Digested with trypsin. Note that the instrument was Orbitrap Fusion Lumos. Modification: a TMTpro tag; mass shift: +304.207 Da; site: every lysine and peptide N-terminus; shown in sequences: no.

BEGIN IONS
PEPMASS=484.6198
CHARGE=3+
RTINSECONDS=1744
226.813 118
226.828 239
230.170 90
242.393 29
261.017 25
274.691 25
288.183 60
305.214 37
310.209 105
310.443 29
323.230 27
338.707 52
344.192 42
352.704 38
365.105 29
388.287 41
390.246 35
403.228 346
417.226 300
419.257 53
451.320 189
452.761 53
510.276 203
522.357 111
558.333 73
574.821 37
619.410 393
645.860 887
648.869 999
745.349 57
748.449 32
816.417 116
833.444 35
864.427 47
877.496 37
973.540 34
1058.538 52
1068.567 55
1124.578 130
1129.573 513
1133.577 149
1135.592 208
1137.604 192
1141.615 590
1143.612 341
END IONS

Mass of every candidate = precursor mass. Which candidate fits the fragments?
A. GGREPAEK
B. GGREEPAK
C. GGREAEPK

B
Matching the b and y ions to the spectrum gives 6 for A, 11 for B and 7 for C.

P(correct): 0.99
Labelled peaks: {"451.320": "y1+", "522.357": "y2+", "619.410": "y3+", "310.209": "y3++", "748.449": "y4+", "877.496": "y5+", "419.257": "b2+", "288.183": "b3++", "352.704": "b4++", "833.444": "b5+", "417.226": "b5++", "558.333": "b3-NH3+", "344.192": "b4-NH3++", "816.417": "b5-NH3+", "305.214": "cleaved tag"}